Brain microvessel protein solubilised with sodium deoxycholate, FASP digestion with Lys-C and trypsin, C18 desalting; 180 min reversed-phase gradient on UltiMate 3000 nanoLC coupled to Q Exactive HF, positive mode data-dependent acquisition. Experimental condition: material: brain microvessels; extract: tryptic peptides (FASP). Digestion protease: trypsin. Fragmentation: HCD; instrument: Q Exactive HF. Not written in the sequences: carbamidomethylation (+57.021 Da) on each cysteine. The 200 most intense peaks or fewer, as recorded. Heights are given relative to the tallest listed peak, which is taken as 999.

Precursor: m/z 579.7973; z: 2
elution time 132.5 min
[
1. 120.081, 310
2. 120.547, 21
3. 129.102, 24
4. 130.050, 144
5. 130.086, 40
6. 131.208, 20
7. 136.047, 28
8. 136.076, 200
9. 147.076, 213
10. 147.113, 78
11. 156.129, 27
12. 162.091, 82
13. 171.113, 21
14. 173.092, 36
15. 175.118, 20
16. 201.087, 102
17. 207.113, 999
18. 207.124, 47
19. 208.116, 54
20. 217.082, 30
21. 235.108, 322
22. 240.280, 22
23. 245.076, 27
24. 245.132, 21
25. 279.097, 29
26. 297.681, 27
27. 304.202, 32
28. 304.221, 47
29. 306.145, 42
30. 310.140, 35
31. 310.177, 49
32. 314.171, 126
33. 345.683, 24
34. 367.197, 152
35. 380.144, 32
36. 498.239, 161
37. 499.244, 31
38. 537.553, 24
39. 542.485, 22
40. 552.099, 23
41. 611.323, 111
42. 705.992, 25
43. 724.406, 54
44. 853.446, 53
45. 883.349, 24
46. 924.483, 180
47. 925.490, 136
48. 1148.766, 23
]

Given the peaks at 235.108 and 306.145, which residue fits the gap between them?
That is a gap of 71.037, so it matches alanine (A) (residue mass 71.037).

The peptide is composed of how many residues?
10 amino acid residues.

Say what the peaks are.
147.11	y1 +K
310.18	y2 +Y
367.20	y3 +G
498.24	y4 +M
611.32	y5 +I
724.41	y6 +I
853.45	y7 +E
924.48	y8 +A
235.11	b2 +SF
306.15	b3 +A
129.10	y1-H2O
130.09	y1-NH3
207.11	a2
173.09	int AE-CO
201.09	int AE
245.13	int IM
314.17	int AEI
120.08	F immonium
136.08	Y immonium
208.12	a2 isotope
499.24	y4 isotope
925.49	y8 isotope

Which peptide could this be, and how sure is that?
SFAEIIMGYK
ID confidence: confident

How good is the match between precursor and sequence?
The calculated m/z equals 579.7968; accordingly, the error equals +0.8 ppm.